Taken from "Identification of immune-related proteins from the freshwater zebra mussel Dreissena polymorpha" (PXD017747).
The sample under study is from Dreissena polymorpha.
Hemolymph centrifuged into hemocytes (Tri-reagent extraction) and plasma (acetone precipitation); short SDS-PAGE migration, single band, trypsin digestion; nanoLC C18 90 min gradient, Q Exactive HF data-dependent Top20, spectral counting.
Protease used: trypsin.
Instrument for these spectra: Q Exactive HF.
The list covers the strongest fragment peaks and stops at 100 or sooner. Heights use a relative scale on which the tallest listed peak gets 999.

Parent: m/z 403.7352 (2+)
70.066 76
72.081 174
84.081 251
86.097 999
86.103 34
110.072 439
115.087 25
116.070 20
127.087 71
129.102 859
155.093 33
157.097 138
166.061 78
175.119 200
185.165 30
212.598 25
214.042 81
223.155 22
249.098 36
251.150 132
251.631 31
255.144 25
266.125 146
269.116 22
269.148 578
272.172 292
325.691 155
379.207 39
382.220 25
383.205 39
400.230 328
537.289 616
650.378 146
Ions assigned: 175.12 -> y1 +R | 272.17 -> y2 +P | 400.23 -> y3 +Q | 537.29 -> y4 +H | 269.15 -> y4^2+ | 650.38 -> y5 +I | 325.69 -> y5^2+ | 157.10 -> b2 +GV | 255.14 -> y2-17 | 382.22 -> y3-18 | 383.21 -> y3-17 | 129.10 -> a2 | 223.16 -> internal IH-28 | 251.15 -> internal IH | 266.13 -> internal HQ | 379.21 -> internal IHQ | 70.07 -> imm(P) | 72.08 -> imm(V) | 86.10 -> imm(L/I) | 110.07 -> imm(H)
Candidate: GVIHQPR, 0.99
Molecular formula: C35H59N13O9; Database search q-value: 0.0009; Protein: Death-associated protein 1 (DPMN_184029, A0A9D4I457); Protein's organism: Dreissena polymorpha; Precursor neutral mass: 805.456 Da